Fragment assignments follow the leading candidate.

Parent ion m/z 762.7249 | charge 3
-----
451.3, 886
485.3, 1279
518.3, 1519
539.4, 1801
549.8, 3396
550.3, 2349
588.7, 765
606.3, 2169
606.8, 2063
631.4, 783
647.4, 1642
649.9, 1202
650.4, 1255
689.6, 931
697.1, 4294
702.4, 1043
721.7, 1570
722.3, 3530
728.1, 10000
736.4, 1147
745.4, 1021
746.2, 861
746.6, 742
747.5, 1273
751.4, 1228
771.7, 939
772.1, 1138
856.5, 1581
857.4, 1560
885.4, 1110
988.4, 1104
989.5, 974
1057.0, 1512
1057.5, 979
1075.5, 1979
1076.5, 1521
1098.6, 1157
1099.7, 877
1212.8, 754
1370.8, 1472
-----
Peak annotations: [(518.3, "y4"), (631.4, "y5 +L"), (988.4, "y8 +NQD"), (1075.5, "y9 +S"), (539.4, "b2 +(+304.21)-SF"), (856.5, "b5 +PGY"), (1098.6, "b7 +LE"), (549.8, "b7^2"), (606.3, "b8^2 +L"), (649.9, "b9^2 +S"), (885.4, "b13^2"), (1057.0, "b16^2 +DDL"), (1057.5, "y9-H2O"), (1076.5, "y9+i"), (1099.7, "b7+i")]
Match: (+304.21)-SFPGYLELSNQDLDDLR, 99%
Monoisotopic mass: 2285.1500 Da
Precursor error: +1.2 ppm
Share of listed intensity explained: 34%
Backbone bonds with an ion: 8 of 16
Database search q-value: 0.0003
Species: Streptomyces formicae
Precursor neutral mass: 2285.153 Da

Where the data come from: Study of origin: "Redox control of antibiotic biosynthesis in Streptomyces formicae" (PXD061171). Source species: Streptomyces formicae. The sample: material: whole-cell biomass; medium: SFM agar; time: 5 days growth. Proteolysis: trypsin. Fragmentation: CID; instrument: Orbitrap Eclipse. Fragments were measured at unit resolution, so match them within 0.5 m/z.